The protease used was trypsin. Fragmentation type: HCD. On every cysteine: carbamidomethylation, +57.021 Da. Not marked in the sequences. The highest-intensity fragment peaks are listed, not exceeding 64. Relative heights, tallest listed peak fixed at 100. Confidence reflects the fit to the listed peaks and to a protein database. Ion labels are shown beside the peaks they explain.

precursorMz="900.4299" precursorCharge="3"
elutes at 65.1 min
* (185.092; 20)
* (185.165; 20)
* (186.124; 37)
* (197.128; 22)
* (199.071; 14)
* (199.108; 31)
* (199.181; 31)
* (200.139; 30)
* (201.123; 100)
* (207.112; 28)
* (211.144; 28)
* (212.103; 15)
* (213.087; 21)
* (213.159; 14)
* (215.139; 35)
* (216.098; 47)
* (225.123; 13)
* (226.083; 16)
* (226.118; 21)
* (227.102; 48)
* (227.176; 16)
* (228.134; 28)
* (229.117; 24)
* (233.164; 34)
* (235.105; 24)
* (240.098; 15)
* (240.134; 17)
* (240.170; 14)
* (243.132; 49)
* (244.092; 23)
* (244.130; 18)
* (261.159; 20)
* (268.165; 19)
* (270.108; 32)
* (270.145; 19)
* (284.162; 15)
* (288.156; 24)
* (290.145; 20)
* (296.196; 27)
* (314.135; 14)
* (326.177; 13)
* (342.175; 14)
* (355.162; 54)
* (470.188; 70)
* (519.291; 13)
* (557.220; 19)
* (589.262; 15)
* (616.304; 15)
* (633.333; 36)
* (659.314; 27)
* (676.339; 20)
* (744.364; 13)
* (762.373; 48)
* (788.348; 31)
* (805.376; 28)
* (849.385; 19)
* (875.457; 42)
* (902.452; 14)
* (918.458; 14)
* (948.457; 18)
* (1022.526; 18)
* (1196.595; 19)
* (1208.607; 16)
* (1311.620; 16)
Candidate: unidentified